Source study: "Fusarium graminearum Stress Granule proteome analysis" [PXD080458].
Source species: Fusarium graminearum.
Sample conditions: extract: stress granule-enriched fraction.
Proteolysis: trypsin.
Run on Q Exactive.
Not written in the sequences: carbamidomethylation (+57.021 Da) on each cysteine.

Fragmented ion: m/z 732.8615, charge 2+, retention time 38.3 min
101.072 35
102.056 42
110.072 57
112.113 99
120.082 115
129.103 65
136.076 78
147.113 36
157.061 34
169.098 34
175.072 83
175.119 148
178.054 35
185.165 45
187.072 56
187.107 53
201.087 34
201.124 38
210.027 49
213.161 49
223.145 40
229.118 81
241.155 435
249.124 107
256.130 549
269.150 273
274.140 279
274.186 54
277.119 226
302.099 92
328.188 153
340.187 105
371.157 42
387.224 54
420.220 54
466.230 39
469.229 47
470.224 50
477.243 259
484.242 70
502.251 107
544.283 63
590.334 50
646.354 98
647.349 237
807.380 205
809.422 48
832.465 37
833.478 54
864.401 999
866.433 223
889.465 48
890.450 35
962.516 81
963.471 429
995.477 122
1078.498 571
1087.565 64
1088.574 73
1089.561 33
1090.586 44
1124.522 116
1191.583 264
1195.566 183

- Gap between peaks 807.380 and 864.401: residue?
  The spacing of 57.021 matches glycine (G), whose residue mass is 57.021.

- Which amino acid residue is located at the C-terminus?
  R, that is, arginine.

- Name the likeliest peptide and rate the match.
  SSVLDVGCGIGGTSR
Estimated confidence: 99%

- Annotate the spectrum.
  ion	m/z
b2-H2O	157.061
int(SV-H2O)	169.098
b2	175.072
y1	175.119
int(VL-CO)	185.165
int(SV)	187.107
int(LD-CO)	201.124
int(VL)	213.161
int(LD)	229.118
b3-H2O	256.130
b3	274.140
int(VLD)	328.188
b4	387.224
y4	420.220
y5	477.243
b5-H2O	484.242
b5	502.251
y7	647.349
y8	807.380
y9	864.401
y10	963.471
y11	1078.498
y12	1191.583

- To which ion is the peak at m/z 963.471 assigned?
  Assignment for m/z 963.471: y10, i.e. the last 10 residues (VGCGIGGTSR), charge 1+.

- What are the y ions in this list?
  y1, y4, y5, y7, y8, y9, y10, y11 and y12.

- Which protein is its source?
  Methyltransferase type 11 domain-containing protein (FUG_LOCUS296855, A0A2H3H1R4, Gibberella zeae), residues 91 to 105.